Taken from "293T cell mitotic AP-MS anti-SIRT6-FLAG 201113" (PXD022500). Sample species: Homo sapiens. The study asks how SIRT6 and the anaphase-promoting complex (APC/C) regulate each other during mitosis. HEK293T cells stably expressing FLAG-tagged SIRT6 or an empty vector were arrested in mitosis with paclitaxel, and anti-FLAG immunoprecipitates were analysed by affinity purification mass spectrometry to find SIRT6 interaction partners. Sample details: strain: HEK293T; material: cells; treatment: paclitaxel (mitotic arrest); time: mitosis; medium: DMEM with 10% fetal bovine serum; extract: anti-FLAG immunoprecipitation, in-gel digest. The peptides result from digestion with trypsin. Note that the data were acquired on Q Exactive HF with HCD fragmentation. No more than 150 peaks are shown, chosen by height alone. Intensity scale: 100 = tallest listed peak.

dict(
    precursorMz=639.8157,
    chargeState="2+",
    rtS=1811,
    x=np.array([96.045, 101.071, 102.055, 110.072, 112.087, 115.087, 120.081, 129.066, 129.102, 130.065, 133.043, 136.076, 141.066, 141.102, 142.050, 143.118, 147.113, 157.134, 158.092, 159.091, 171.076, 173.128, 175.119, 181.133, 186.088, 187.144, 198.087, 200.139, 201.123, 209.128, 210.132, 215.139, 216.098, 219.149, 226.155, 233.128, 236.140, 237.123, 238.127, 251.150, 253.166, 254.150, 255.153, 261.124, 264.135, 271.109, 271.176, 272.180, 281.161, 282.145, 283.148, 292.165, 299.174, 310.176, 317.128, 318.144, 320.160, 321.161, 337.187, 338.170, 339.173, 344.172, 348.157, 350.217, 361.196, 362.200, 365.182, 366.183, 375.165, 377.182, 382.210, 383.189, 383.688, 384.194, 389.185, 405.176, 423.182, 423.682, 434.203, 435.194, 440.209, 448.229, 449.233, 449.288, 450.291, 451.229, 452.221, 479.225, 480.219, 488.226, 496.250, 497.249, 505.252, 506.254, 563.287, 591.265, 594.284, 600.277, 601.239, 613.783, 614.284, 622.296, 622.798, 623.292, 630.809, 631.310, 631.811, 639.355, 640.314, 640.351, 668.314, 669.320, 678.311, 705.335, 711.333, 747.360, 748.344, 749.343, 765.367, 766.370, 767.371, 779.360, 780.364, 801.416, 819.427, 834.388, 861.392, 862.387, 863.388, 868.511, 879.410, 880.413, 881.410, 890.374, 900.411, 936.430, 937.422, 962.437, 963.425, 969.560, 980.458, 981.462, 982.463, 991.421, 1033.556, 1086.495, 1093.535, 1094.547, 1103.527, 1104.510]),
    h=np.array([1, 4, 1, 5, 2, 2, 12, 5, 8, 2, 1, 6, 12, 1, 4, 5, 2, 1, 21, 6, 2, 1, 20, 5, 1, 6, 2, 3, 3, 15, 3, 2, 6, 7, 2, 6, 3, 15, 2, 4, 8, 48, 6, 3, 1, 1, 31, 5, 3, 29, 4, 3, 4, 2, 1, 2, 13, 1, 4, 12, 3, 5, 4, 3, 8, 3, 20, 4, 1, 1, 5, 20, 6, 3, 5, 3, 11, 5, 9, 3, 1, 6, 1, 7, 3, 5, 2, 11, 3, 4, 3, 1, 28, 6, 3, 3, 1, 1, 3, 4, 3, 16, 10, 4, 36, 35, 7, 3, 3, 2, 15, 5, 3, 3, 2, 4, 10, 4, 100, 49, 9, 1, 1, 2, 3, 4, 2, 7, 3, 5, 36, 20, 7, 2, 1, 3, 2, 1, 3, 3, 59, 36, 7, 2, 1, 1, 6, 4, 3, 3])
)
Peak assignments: 101.071 (imm(Q)) | 112.087 (imm(R-NH3)) | 136.076 (imm(Y)) | 158.092 (a1) | 159.091 (imm(W)) | 175.119 (y1) | 186.088 (b1) | 187.144 (internal LT-CO) | 198.087 (internal TN-H2O) | 215.139 (internal LT) | 216.098 (internal TN) | 233.128 (internal PY-CO) | 261.124 (internal PY) | 271.176 (a2) | 272.180 (a2 iso1) | 281.161 (b2-H2O) | 282.145 (b2-NH3) | 283.148 (b2-NH3 iso1) | 299.174 (b2) | 318.144 (internal PYG) | 344.172 (y2-NH3) | 361.196 (y2) | 362.200 (y2 iso1) | 375.165 (internal NPY) | 382.210 (b3-H2O) | 383.189 (y6++) | 383.688 (y6++ iso1) | 405.176 (internal PYGS) | 440.209 (y7++) | 448.229 (y3) | 449.233 (y3 iso1) | 488.226 (y4-NH3) | 496.250 (b4-H2O) | 497.249 (b4-H2O iso1) | 505.252 (y4) | 506.254 (y4 iso1) | 594.284 (b5-NH3) | 630.809 (precursor-H2O++) | 631.310 (precursor-H2O++ iso1) | 631.811 (precursor-H2O++ iso2) | 668.314 (y5) | 669.320 (y5 iso1) | 747.360 (y6-H2O) | 748.344 (y6-NH3) | 749.343 (y6-NH3 iso1) | 765.367 (y6) | 766.370 (y6 iso1) | 767.371 (y6 iso2) | 861.392 (y7-H2O) | 862.387 (y7-NH3) | 863.388 (y7-NH3 iso1) | 879.410 (y7) | 880.413 (y7 iso1) | 881.410 (y7 iso2) | 963.425 (y8-NH3) | 980.458 (y8) | 981.462 (y8 iso1) | 982.463 (y8 iso2) | 1086.495 (b9-H2O) | 1093.535 (y9) | 1094.547 (y9 iso1) | 1104.510 (b9)
Leading candidate: [Carbamidomethyl]-QLTNPYGSWR
Posterior probability: 0.80
Alternative assignments: anything else (prob. 0.20)
Measured neutral mass: 1277.617 Da